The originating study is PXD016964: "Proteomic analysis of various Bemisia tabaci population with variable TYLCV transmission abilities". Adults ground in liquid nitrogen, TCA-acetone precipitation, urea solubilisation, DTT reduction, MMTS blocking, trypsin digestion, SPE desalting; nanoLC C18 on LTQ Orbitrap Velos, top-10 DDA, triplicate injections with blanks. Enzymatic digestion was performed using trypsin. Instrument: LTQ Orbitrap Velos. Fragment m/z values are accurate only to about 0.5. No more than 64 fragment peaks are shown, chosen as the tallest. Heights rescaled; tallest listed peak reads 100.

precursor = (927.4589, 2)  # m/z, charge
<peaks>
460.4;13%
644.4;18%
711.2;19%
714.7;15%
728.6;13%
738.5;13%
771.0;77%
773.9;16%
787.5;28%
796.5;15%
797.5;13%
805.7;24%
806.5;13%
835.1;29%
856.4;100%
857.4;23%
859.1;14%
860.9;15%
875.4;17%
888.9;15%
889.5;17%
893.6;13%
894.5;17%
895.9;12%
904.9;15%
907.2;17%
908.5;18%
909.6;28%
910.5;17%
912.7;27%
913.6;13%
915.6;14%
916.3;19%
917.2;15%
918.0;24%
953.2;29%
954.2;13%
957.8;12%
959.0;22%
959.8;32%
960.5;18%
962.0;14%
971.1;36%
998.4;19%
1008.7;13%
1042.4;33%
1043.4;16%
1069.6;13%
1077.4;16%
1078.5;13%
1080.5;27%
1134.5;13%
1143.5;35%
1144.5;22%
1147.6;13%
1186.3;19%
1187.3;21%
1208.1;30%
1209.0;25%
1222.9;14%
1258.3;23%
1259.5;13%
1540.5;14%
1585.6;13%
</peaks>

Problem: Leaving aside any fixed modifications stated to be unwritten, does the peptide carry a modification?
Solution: None to report.

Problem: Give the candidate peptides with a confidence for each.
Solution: SPEPNADTWPDAITALR (prob. 0.99)

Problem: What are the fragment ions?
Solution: y6 at 644.4, y8 at 856.4, y9 at 1042.4, y10 at 1143.5, y14²⁺ at 771.0, b7 at 711.2, b9 at 998.4, b10-H2O at 1077.4, y8 13C at 857.4, y9 13C at 1043.4, b10-H2O 13C at 1078.5, y10 13C at 1144.5

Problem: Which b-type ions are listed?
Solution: b7 and b9.